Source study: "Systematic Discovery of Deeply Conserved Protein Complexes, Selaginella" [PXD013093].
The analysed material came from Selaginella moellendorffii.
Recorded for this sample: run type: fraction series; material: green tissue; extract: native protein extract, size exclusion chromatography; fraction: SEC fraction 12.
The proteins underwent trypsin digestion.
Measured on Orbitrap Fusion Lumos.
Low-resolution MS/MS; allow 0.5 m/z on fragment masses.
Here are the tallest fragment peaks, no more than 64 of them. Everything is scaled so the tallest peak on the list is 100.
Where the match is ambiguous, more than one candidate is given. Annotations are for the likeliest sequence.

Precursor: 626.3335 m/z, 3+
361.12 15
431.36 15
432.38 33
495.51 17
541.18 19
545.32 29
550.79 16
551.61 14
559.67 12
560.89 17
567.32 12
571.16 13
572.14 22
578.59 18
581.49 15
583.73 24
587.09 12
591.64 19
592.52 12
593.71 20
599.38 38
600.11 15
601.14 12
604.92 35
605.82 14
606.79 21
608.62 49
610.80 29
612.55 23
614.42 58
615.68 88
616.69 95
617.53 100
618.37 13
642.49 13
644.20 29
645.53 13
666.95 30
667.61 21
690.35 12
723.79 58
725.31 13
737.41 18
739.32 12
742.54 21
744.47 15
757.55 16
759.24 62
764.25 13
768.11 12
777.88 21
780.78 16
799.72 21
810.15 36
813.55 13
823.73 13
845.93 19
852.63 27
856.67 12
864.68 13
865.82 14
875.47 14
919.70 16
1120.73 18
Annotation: y3 (361.12); y4 (432.38); y5 (545.32); b10^2 (560.89); b11-H2O^2 (608.62); b11^2 (617.53); y6 (644.20); b12^2 (666.95); b13^2 (723.79); y7 (757.55); b14^2 (759.24); y15^2 (780.78); b15^2 (823.73); b10 (1120.73)
Ranking:
#1 W(diox)VFPETGTGIIVLAEGR [doubtful]
Precursor neutral mass: 1875.979 Da